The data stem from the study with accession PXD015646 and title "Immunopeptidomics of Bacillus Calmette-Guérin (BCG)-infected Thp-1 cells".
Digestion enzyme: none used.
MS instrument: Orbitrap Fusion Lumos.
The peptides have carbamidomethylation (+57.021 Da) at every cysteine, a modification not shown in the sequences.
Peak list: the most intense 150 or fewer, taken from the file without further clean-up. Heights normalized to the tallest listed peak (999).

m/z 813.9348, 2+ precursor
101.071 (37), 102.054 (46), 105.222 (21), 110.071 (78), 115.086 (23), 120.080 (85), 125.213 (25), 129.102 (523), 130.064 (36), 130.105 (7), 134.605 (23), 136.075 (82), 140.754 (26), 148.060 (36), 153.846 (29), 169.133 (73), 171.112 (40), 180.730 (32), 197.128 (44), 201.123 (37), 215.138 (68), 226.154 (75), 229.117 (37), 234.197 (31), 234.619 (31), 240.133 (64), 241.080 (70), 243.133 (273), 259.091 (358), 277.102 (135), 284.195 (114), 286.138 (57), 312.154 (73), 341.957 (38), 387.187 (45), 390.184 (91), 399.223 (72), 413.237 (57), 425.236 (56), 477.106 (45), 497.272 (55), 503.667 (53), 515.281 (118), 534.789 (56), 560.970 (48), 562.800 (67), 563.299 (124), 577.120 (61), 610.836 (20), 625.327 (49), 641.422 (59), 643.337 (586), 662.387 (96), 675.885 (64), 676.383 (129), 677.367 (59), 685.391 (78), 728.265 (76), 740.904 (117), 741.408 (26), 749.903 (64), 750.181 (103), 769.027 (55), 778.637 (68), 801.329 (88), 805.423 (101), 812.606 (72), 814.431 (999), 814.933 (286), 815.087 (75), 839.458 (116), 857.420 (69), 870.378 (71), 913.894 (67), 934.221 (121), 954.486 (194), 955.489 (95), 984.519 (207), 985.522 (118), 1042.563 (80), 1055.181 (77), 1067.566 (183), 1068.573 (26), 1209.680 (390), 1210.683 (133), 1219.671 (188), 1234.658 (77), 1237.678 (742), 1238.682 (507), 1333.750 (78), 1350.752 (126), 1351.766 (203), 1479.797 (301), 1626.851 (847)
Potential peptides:
- [Acetyl]-SEKKQPVDLGLLEE: very strong, 99%
Elemental formula: C71H119N17O26 | Monoisotopic mass: 1625.8512 Da | Share of listed intensity explained: 62% | Protein: 26S proteasome complex subunit SEM1 (SEM1, P60896) | Protein positions: 2-15 | Residues the ladder does not order: S1-E2, P6-V7
Ion assignments:
- 1626.851: p
- 1237.678: b11
- 643.337: b5
- 1238.682: b11 M+1
- 1209.680: a11
- 259.091: b2
- 1479.797: b13
- 243.133: int. LE
- 984.519: y9
- 1351.766: b12 M+1
- 954.486: b8
- 1219.671: b11-H2O
- 1067.566: b9
- 277.102: y2
- 1210.683: a11 M+1
- 1350.752: b12
- 985.522: y9 M+1
- 515.281: b4
- 740.904: y13-NH3++
- 839.458: b7
- 284.195: int. LGL
- 805.423: p-NH3++
- 955.489: b8 M+1
- 390.184: y3
- 169.133: int. PV-CO
- 312.154: int. PVD
- 399.223: int. DLGL
- 241.080: b2-H2O
- 215.138: int. LE-CO
- 562.800: b10++
- 675.885: b12++
- 413.237: int. GLLE
- 286.138: int. DLG
- 425.236: int. PVDL
- 497.272: b4-H2O
- 625.327: b5-H2O
- 102.054: a1
- 387.187: b3
- 197.128: int. PV
- 171.112: int. LG
- 201.123: int. DL-CO
- 101.071: Q immonium
- 229.117: int. DL
- 148.060: y1
- 741.408: y13-NH3++ M+1
- 1068.573: b9 M+1